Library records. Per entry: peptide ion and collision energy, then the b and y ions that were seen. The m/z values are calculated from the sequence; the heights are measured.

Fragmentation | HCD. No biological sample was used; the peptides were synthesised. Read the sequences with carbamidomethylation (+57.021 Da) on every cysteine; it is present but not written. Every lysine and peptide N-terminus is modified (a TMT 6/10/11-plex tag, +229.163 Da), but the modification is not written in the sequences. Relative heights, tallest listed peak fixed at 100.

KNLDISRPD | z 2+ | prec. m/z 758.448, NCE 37
ion 231.098: 39 = y2;
ion 387.199: 5 = y3;
ion 465.295: 77 = b4 2+;
ion 474.231: 9 = y4;
ion 521.837: 11 = b5 2+;
ion 565.353: 17 = b6 2+;
ion 587.315: 100 = y5;
ion 587.428: 18 = b1;
ion 643.403: 40 = b7 2+;
ion 691.930: 6 = b8 2+;
ion 702.342: 7 = y6;
ion 814.555: 5 = b3;
ion 815.426: 4 = y7;
ion 929.582: 62 = b4;
ion 1042.666: 5 = b5;
ion 1129.698: 7 = b6

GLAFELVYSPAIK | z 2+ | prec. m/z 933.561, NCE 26
ion 287.192: 8 = b1;
ion 376.276: 75 = y1;
ion 400.276: 27 = b2;
ion 471.313: 38 = b3;
ion 489.360: 19 = y2;
ion 560.397: 3 = y3;
ion 618.381: 29 = b4;
ion 657.450: 100 = y4;
ion 744.482: 67 = y5;
ion 747.424: 50 = b5;
ion 860.508: 53 = b6;
ion 907.545: 80 = y6;
ion 959.576: 67 = b7;
ion 1006.613: 32 = y7;
ion 1119.698: 20 = y8;
ion 1122.640: 34 = b8;
ion 1209.672: 36 = b9;
ion 1248.740: 12 = y9;
ion 1377.762: 6 = b11;
ion 1395.808: 12 = y10;
ion 1466.846: 7 = y11;
ion 1490.846: 12 = b12;
ion 1579.930: 1 = y12

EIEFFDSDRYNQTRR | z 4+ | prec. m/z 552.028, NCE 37
ion 175.119: 42 = y1;
ion 331.220: 4 = y2;
ion 331.849: 33 = y7 3+;
ion 359.213: 29 = b1;
ion 399.202: 100 = y9 3+;
ion 419.220: 8 = y6 2+;
ion 437.545: 4 = y10 3+;
ion 472.297: 46 = b2;
ion 486.568: 12 = y11 3+;
ion 497.270: 12 = y7 2+;
ion 535.590: 21 = y12 3+;
ion 598.300: 12 = y9 2+;
ion 601.339: 88 = b3;
ion 616.299: 4 = y14 3+;
ion 655.813: 12 = y10 2+;
ion 677.664: 4 = b14 3+;
ion 729.348: 8 = y11 2+;
ion 748.408: 25 = b4;
ion 1010.503: 8 = b6

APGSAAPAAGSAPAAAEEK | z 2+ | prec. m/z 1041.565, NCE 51
ion 301.207: 100 = b1;
ion 376.276: 19 = y1;
ion 398.260: 4 = b2;
ion 455.282: 9 = b3;
ion 505.318: 9 = y2;
ion 542.314: 26 = b4;
ion 613.351: 15 = b5;
ion 634.361: 3 = y3;
ion 684.388: 10 = b6;
ion 705.398: 3 = y4;
ion 776.435: 2 = y5;
ion 852.478: 1 = b8;
ion 944.525: 3 = y7

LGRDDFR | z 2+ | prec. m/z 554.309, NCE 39
ion 175.119: 15 = y1;
ion 322.187: 100 = y2;
ion 336.206: 2 = b4 2+;
ion 343.254: 3 = b1;
ion 393.719: 12 = b5 2+;
ion 400.276: 1 = b2;
ion 437.214: 9 = y3;
ion 467.253: 4 = b6 2+;
ion 552.241: 2 = y4;
ion 556.377: 3 = b3;
ion 671.404: 8 = b4;
ion 786.431: 32 = b5

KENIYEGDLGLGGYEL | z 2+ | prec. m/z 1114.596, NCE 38
ion 132.102: 2 = y1;
ion 261.145: 2 = y2;
ion 424.208: 1 = y3;
ion 587.428: 10 = b1;
ion 704.380: 100 = b8 2+;
ion 716.471: 8 = b2;
ion 760.922: 18 = b9 2+;
ion 789.432: 47 = b10 2+;
ion 830.514: 15 = b3;
ion 845.974: 5 = b11 2+;
ion 874.485: 7 = b12 2+;
ion 902.996: 4 = b13 2+;
ion 943.598: 11 = b4;
ion 1106.661: 7 = b5;
ion 1235.704: 6 = b6;
ion 1292.725: 2 = b7;
ion 1407.752: 10 = b8;
ion 1520.836: 1 = b9;
ion 1577.858: 2 = b10

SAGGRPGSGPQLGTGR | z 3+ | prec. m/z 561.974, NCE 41
ion 175.119: 51 = y1;
ion 232.140: 13 = y2;
ion 317.202: 22 = b1;
ion 329.695: 42 = b5 2+;
ion 333.188: 7 = y3;
ion 364.706: 11 = y7 2+;
ion 388.239: 22 = b2;
ion 390.210: 51 = y4;
ion 406.732: 4 = b7 2+;
ion 445.261: 22 = b3;
ion 450.248: 7 = b8 2+;
ion 478.759: 58 = b9 2+;
ion 502.282: 33 = b4;
ion 503.294: 44 = y5;
ion 513.770: 20 = y11 2+;
ion 527.286: 9 = b10 2+;
ion 591.315: 78 = b11 2+;
ion 591.821: 44 = y12 2+;
ion 620.331: 2 = y13 2+;
ion 631.352: 18 = y6;
ion 647.857: 18 = b12 2+;
ion 648.842: 11 = y14 2+;
ion 658.383: 4 = b5;
ion 676.368: 31 = b13 2+;
ion 684.361: 20 = y15 2+;
ion 726.891: 9 = b14 2+;
ion 728.405: 49 = y7;
ion 785.426: 36 = y8;
ion 872.458: 22 = y9;
ion 929.480: 27 = y10;
ion 1026.533: 100 = y11

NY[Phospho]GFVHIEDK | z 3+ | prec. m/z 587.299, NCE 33
ion 344.213: 2 = b1;
ion 367.218: 2 = y4 2+;
ion 376.276: 35 = y1;
ion 435.748: 64 = y5 2+;
ion 485.282: 6 = y6 2+;
ion 491.303: 30 = y2;
ion 514.234: 100 = b6 2+;
ion 570.776: 16 = b7 2+;
ion 620.345: 86 = y3;
ion 635.297: 8 = b8 2+;
ion 644.264: 8 = b3;
ion 692.810: 5 = b9 2+;
ion 733.429: 46 = y4;
ion 791.333: 22 = b4;
ion 870.488: 7 = y5;
ion 890.401: 46 = b5;
ion 1027.460: 2 = b6

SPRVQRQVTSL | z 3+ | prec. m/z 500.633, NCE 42
ion 132.102: 64 = y1;
ion 219.134: 72 = y2;
ion 285.682: 33 = b3 2+;
ion 317.202: 62 = b1;
ion 320.182: 5 = y3;
ion 335.216: 5 = b4 2+;
ion 399.245: 28 = b5 2+;
ion 419.250: 10 = y4;
ion 465.772: 5 = y8 2+;
ion 477.296: 100 = b6 2+;
ion 541.325: 10 = b7 2+;
ion 592.349: 21 = y10 2+;
ion 703.410: 3 = y6;
ion 831.468: 8 = y7;
ion 930.537: 13 = y8

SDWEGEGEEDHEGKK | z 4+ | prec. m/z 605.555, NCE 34
ion 317.202: 4 = b1;
ion 352.890: 59 = y5 3+;
ion 367.270: 5 = y2 2+;
ion 376.276: 11 = y1;
ion 391.233: 27 = y6 3+;
ion 395.781: 77 = y3 2+;
ion 432.229: 52 = b2;
ion 434.247: 23 = y7 3+;
ion 460.302: 87 = y4 2+;
ion 477.261: 10 = y8 3+;
ion 496.268: 63 = y9 3+;
ion 528.832: 100 = y5 2+;
ion 539.282: 9 = y10 3+;
ion 558.290: 35 = y11 3+;
ion 586.345: 68 = y6 2+;
ion 618.308: 57 = b3;
ion 650.867: 52 = y7 2+;
ion 663.330: 5 = y13 3+;
ion 681.981: 1 = b14 3+;
ion 715.388: 14 = y8 2+;
ion 743.899: 53 = y9 2+;
ion 747.351: 37 = b4;
ion 750.807: 5 = b11 2+;
ion 790.555: 3 = y3;
ion 804.373: 34 = b5;
ion 808.420: 8 = y10 2+;
ion 815.329: 4 = b12 2+;
ion 836.931: 26 = y11 2+;
ion 901.452: 4 = y12 2+;
ion 919.598: 2 = y4;
ion 933.415: 19 = b6;
ion 990.437: 12 = b7;
ion 1119.479: 6 = b8;
ion 1248.522: 3 = b9;
ion 1363.549: 5 = b10

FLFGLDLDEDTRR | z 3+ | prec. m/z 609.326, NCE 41
ion 166.114: 2 = y2 2+;
ion 175.119: 83 = y1;
ion 216.638: 100 = y3 2+;
ion 274.151: 13 = y4 2+;
ion 338.672: 77 = y5 2+;
ion 377.239: 66 = b1;
ion 396.186: 8 = y6 2+;
ion 432.268: 17 = y3;
ion 452.728: 69 = y7 2+;
ion 490.323: 83 = b2;
ion 510.241: 6 = y8 2+;
ion 547.295: 6 = y4;
ion 566.783: 3 = y9 2+;
ion 595.294: 6 = y10 2+;
ion 637.391: 38 = b3;
ion 668.828: 10 = y11 2+;
ion 676.337: 8 = y5;
ion 694.413: 90 = b4;
ion 725.370: 8 = y12 2+;
ion 791.364: 3 = y6;
ion 807.497: 11 = b5;
ion 826.430: 8 = b12 2+;
ion 922.524: 50 = b6;
ion 1150.635: 6 = b8

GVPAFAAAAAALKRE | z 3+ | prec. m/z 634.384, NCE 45
ion 287.192: 97 = b1;
ion 304.162: 6 = y2;
ion 331.213: 2 = y3 2+;
ion 386.260: 100 = b2;
ion 423.274: 2 = y5 2+;
ion 458.793: 2 = y6 2+;
ion 483.313: 5 = b3;
ion 494.311: 3 = y7 2+;
ion 529.830: 3 = y8 2+;
ion 554.350: 81 = b4;
ion 565.348: 4 = y9 2+;
ion 600.867: 4 = y10 2+;
ion 661.419: 2 = y3;
ion 674.401: 8 = y11 2+;
ion 701.418: 36 = b5;
ion 709.919: 3 = y12 2+;
ion 758.446: 20 = y13 2+;
ion 772.456: 15 = b6;
ion 774.503: 4 = y4;
ion 807.980: 3 = y14 2+;
ion 843.493: 6 = b7;
ion 845.541: 6 = y5;
ion 914.530: 3 = b8;
ion 916.578: 10 = y6;
ion 985.567: 2 = b9;
ion 987.615: 10 = y7;
ion 1056.604: 1 = b10;
ion 1058.652: 9 = y8;
ion 1129.689: 10 = y9;
ion 1200.726: 7 = y10;
ion 1347.795: 3 = y11;
ion 1418.832: 2 = y12;
ion 1515.885: 1 = y13

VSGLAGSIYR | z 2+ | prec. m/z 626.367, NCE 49
ion 175.119: 100 = y1;
ion 329.239: 38 = b1;
ion 338.182: 19 = y2;
ion 416.271: 20 = b2;
ion 451.266: 11 = y3;
ion 473.292: 53 = b3;
ion 538.298: 4 = y4;
ion 586.376: 67 = b4;
ion 595.320: 6 = y5;
ion 657.413: 28 = b5;
ion 666.357: 8 = y6;
ion 714.435: 41 = b6;
ion 779.441: 2 = y7;
ion 801.467: 23 = b7;
ion 836.462: 7 = y8;
ion 923.495: 13 = y9